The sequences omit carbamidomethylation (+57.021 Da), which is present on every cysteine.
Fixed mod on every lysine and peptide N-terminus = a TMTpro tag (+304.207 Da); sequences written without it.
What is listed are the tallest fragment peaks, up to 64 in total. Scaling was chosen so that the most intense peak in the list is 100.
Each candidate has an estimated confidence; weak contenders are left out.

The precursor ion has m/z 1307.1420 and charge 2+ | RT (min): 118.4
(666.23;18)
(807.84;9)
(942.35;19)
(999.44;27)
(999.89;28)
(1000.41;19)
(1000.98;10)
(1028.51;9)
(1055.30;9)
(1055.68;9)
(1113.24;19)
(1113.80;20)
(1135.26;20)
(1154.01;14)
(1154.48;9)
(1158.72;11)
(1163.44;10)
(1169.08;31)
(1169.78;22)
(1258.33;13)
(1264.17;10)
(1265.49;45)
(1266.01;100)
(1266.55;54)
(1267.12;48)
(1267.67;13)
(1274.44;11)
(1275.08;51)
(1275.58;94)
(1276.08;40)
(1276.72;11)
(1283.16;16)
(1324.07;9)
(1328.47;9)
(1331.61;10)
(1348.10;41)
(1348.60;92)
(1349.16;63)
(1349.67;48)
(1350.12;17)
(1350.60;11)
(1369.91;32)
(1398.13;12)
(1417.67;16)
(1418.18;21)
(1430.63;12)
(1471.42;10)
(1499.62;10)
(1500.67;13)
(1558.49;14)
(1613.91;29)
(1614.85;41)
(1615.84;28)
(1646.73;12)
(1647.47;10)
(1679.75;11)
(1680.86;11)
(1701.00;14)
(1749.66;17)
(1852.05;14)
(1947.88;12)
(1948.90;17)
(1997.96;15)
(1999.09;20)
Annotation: 666.23 = b3 | 942.35 = b5 | 1055.68 = b6 | 1499.62 = b10 | 1558.49 = y13 | 1646.73 = b11 | 1947.88 = y16 | 1948.90 = y16 isotope
Likeliest peptide: VFDFELSNQDM[+15.9949]TTLLSYNR (90%)
Measured neutral mass: 2612.269 Da

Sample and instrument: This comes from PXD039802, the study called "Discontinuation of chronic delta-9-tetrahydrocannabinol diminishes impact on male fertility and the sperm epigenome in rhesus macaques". The sample comes from Macaca mulatta. The sample: run type: fraction series; material: seminal fluid; mixed conditions: pre-THC, moderate THC, heavy THC and post-discontinuation samples plus pooled reference. Digested with trypsin. The mass spectrometer used for acquisition was Orbitrap Fusion. Fragment m/z values are accurate only to about 0.5.